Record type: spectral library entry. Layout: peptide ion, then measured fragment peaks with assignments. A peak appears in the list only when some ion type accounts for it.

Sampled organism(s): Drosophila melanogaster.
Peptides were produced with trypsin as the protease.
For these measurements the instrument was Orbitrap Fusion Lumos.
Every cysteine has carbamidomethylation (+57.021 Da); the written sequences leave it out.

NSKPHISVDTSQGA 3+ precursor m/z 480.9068
129.0651 6 y2-H2O
147.0755 49 y2
174.0873 6 a2
187.1071 8 internal-SV
202.0808 9 b2
217.0817 4 internal-DT
235.1188 7 internal-PH
257.1229 7 y3-H2O
258.1073 8 y3-NH3
313.1479 3 b3-NH3
339.1879 4 b6++
373.7027 4 b7-H2O++
374.1982 7 b7-NH3++
423.2355 12 b8-H2O++
423.7271 6 b8-NH3++
432.2382 6 b8++
463.2159 6 y5
564.2911 15 b5
649.3269 22 internal-PHISVD
659.3616 7 b6-H2O
677.3667 16 b6
764.3970 60 b7
863.4706 10 b8
978.4981 100 b9
1061.5361 64 b10-H2O
1079.5546 41 b10
1148.5679 60 b11-H2O
1166.5990 25 b11
Match probability: 99%

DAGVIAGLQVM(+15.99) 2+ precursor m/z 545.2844
159.0754 19 a2
166.0524 58 y1
187.0699 25 b2
228.1323 29 internal-AGV
242.1510 15 internal-IAG
244.0918 100 b3
265.1212 58 y2
299.1685 23 internal-GLQ
315.1670 50 a4
341.2141 15 internal-LQV
343.1602 69 b4
393.1810 28 y3
634.3220 28 y6
747.4036 30 y7
Match probability: 99%

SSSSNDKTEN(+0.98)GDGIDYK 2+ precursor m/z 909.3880
147.1117 11 y1
310.1756 80 y2
425.2043 22 y3
595.3073 43 y5
767.3533 33 y7
882.3921 40 y8
936.3892 24 b9
1011.4376 20 y9
1051.4176 46 b10
1112.4695 39 y10
1223.4697 45 b12
1508.5968 100 b15
Match probability: 99%

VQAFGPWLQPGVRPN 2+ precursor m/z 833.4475
211.1062 6 b2-NH3
228.1336 27 b2
284.1373 3 internal-PW
299.1711 32 b3
341.1594 4 internal-GPW
386.2125 8 y3
446.2452 2 b4
525.2723 3 y5-NH3
622.3309 6 y6-NH3
639.3544 89 y6
750.3879 11 y7-NH3
767.4217 9 y7
824.4496 2 prec-H2O++
880.5058 5 y8
899.4819 3 b8
1027.5205 7 b9
1066.5627 4 y9
1146.5989 5 y10-NH3
1163.6147 100 y10
1203.6283 6 y11-NH3
1220.6572 19 y11
1350.6804 3 y12-NH3
1367.7272 14 y12
1421.7139 4 y13-NH3
1438.7672 12 y13
Match probability: 99%